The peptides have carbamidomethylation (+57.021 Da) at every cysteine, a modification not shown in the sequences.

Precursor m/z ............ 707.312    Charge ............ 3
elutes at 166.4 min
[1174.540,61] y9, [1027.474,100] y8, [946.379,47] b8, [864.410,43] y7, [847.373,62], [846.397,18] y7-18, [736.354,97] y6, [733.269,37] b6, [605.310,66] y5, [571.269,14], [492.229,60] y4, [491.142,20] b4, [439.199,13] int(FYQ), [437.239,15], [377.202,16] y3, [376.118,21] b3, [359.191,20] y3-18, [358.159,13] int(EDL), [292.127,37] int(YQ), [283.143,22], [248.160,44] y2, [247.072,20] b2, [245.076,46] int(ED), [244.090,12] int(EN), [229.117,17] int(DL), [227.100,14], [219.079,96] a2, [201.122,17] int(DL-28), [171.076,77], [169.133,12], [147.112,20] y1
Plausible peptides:
1) DMEDLENVFYQMIDETK 0.99
Mods: none | Chemical formula: C91H138N20O34S2 | Theoretical neutral mass: 2118.9126 Da | Explained intensity: 81% | Order not shown by the fragments: D1-M2, L5-E6, N7-V8

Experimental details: Proteins were digested with trypsin. The measurements were made on Q Exactive Plus.